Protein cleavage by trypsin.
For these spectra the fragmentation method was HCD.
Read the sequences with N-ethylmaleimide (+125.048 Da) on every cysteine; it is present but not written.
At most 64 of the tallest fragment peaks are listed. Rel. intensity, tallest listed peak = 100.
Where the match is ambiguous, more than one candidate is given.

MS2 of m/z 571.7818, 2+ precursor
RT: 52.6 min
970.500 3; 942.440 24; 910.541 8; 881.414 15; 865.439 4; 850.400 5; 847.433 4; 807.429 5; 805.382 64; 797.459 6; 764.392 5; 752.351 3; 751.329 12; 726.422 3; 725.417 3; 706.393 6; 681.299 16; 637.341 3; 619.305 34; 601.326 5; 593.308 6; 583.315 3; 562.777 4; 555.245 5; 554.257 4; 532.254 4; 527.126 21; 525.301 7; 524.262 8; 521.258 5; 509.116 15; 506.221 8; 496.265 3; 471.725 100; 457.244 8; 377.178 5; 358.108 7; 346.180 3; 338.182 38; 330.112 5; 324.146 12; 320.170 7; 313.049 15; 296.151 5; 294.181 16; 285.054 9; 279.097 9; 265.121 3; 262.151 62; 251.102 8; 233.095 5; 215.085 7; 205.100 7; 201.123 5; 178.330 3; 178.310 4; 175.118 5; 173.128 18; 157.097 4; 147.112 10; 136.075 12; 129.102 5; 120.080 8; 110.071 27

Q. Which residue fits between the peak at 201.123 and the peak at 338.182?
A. The residue mass of histidine (H) is 137.059, which matches the gap of 137.059.

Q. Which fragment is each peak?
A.
175.118	y_1
262.151	y_2
377.178	y_3
506.221	y_4
619.305	y_5
805.382	y_6
942.440	y_7
471.725	y_7++
521.258	y_8++
201.123	b_2
338.182	b_3
524.262	b_4
637.341	b_5
881.414	b_7
320.170	b_3-H2O
173.128	a_2
496.265	a_4
562.777	precursor-H2O++
296.151	internal-HW-CO
324.146	internal-HW
110.071	imm. H

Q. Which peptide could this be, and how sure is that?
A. TVHWLEDSR - confident

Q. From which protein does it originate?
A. glutathione transferase (FGENESH: predicted gene_1.483, A0A0K3C7I6, Rhodotorula toruloides), residues 33 to 41; it is shared, with other genes numbering 3.